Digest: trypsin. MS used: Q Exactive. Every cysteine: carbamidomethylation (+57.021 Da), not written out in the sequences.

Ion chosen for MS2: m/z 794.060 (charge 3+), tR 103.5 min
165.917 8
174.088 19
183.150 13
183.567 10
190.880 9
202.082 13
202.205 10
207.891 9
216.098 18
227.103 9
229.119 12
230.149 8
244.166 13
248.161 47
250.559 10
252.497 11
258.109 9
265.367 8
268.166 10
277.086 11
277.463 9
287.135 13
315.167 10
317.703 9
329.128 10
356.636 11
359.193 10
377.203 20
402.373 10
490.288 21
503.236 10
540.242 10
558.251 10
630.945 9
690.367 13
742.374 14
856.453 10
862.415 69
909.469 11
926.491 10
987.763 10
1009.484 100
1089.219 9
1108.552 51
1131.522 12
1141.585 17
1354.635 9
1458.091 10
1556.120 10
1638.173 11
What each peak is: no ion series assigned
First choice: no reliable match